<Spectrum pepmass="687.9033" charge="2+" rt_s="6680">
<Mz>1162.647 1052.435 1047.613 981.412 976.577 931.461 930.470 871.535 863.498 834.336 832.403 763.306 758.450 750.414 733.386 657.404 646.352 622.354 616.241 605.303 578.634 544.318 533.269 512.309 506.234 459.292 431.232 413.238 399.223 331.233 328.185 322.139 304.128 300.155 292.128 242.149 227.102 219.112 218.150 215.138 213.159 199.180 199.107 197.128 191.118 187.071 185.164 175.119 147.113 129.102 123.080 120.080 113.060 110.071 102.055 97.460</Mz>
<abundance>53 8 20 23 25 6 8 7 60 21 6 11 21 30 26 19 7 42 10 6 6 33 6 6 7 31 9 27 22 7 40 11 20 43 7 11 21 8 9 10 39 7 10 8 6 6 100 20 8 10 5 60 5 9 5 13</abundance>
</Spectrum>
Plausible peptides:
#1 LVDALLQYGALAK | near certain, 99%
Modified residues: none | Elemental formula: C64H107N15O18 | Theoretical neutral mass: 1373.7919 Da | Precursor error: +0.1 ppm | Matched intensity: 59% | Protein match: Zygote-specific Zys3 like protein (EZY9, A2PZC0) | Neutral mass: 1373.792 Da | Residues the ladder does not order: L1-V2, G9-A10
Interpreted peaks:
m/z 147.113: y1+ +K
m/z 218.150: y2+ +A
m/z 331.233: y3+ +L
m/z 459.292: y5+ +GA
m/z 622.354: y6+ +Y
m/z 750.414: y7+ +Q
m/z 863.498: y8+ +L
m/z 976.577: y9+ +L
m/z 1047.613: y10+ +A
m/z 1162.647: y11+ +D
m/z 213.159: b2+ +LV
m/z 328.185: b3+ +D
m/z 399.223: b4+ +A
m/z 512.309: b5+ +L
m/z 129.102: y1-H2O+
m/z 733.386: y7-NH3+
m/z 185.164: a2+
m/z 187.071: internal DA
m/z 242.149: internal LQ
m/z 292.128: internal QY
m/z 300.155: internal DAL
m/z 413.238: internal DALL

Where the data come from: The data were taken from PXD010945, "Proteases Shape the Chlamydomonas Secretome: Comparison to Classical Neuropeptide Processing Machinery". Sample: Chlamydomonas reinhardtii. Experimental condition: material: soluble secretome of mating gametes; extract: SDS-PAGE gel slice, tryptic digest. Protease: trypsin. The instrument was Orbitrap Fusion.